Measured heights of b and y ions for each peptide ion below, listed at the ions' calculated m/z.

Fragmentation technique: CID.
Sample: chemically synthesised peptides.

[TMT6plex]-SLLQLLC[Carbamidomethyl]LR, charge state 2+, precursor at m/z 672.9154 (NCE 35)
784.513(999) [b_5]
543.370(849) [b_3]
897.597(789) [b_6]
915.544(659) [y_7]
802.460(639) [y_6]
430.286(619) [b_2]
1028.629(430) [y_8]
317.202(420) [b_1]
1057.628(370) [b_7]
561.318(360) [y_4]
448.234(220) [y_3]
1170.712(170) [b_8]
288.203(100) [y_2]
401.734(20) [y_6++]

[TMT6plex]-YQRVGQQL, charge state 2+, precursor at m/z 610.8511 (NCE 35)
545.304(999) [b_7++]
481.274(799) [b_6++]
828.469(599) [y_7]
393.234(500) [b_1]
521.292(400) [b_2]
700.410(300) [y_6]
417.245(200) [b_5++]
544.309(200) [y_5]
677.393(200) [b_3]
833.483(200) [b_5]
961.542(200) [b_6]
776.462(100) [b_4]

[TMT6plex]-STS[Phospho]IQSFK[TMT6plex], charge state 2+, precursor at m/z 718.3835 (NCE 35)
851.519(999) [y_5]
610.376(559) [y_3]
738.435(549) [y_4]
376.276(400) [y_1]
826.391(340) [b_5]
523.344(300) [y_2]
418.250(130) [b_2]
317.202(120) [b_1]
1018.517(110) [y_6]
1119.565(70) [y_7]
585.248(60) [b_3]
698.332(40) [b_4]
1060.491(40) [b_7]
913.423(30) [b_6]
560.286(20) [y_7++]
426.263(10) [y_5++]

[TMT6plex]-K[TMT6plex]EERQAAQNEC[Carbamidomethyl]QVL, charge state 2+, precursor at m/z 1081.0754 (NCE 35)
965.994(999) [b_12++]
1015.528(669) [b_13++]
787.865(609) [y_13++]
1001.614(310) [b_4]
821.949(250) [b_10++]
1032.478(220) [y_9]
716.471(190) [b_2]
757.428(170) [b_9++]
845.513(130) [b_3]
901.965(130) [b_11++]
1271.747(80) [b_7]
700.407(70) [b_8++]
1200.710(70) [b_6]
1445.680(70) [y_12]
587.428(60) [b_1]
1129.673(60) [b_5]
636.377(50) [b_7++]
1316.638(50) [y_11]
1399.806(50) [b_8]
1642.891(40) [b_10]
762.345(30) [y_6]
961.441(30) [y_8]
648.302(20) [y_5]
658.822(20) [y_11++]
1513.849(20) [b_9]
1574.723(20) [y_13]
359.229(10) [y_3]
890.404(10) [y_7]

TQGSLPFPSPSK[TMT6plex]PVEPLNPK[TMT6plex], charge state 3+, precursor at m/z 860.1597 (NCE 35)
1046.614(999) [y_15++]
924.553(599) [y_13++]
832.511(240) [y_11++]
828.425(200) [b_8]
826.964(180) [b_14++]
1175.183(130) [y_18++]
473.328(100) [y_2]
728.904(100) [b_12++]
731.372(100) [b_7]
783.985(100) [y_10++]
891.485(100) [b_15++]
376.276(90) [y_1]
777.430(90) [b_13++]
1103.156(70) [y_16++]
487.251(60) [b_5]
740.469(50) [y_9++]
797.508(50) [y_5]
998.088(50) [y_14++]
915.457(40) [b_9]
940.012(40) [b_16++]
1053.575(40) [b_18++]
1102.102(40) [b_19++]
700.456(30) [y_4]
1122.672(30) [y_8]
287.135(20) [b_3]
513.313(20) [y_7++]
561.840(20) [y_8++]
587.371(20) [y_3]
926.551(20) [y_6]
996.554(20) [b_17++]
1012.510(20) [b_10]
1025.619(20) [y_7]
1146.672(20) [y_17++]
584.304(10) [b_6]
876.027(10) [y_12++]
1239.212(10) [y_19++]

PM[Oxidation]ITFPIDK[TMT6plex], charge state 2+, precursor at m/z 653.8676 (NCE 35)
701.440(999) [y_4]
606.296(240) [b_5]
848.508(220) [y_5]
376.276(180) [y_1]
949.556(170) [y_6]
358.180(160) [b_3]
1062.640(120) [y_7]
245.095(110) [b_2]
459.227(80) [b_4]
475.281(80) [y_6++]
604.387(80) [y_3]
491.303(70) [y_2]
931.459(70) [b_8]
605.341(40) [y_8++]
703.348(40) [b_6]
531.823(20) [y_7++]
816.432(20) [b_7]
424.758(10) [y_5++]

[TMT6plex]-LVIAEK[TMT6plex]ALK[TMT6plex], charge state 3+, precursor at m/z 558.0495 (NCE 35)
615.913(999) [y_7++]
665.447(959) [y_8++]
459.331(859) [y_4++]
442.323(659) [b_2]
343.254(519) [b_1]
376.276(400) [y_1]
592.394(330) [b_7++]
755.486(300) [b_5]
523.852(290) [y_5++]
489.360(250) [y_2]
648.936(230) [b_8++]
626.444(160) [b_4]
560.397(70) [y_3]
1117.734(40) [y_6]
917.655(30) [y_4]
1046.697(30) [y_5]
1112.744(10) [b_6]
1183.781(10) [b_7]
1296.865(10) [b_8]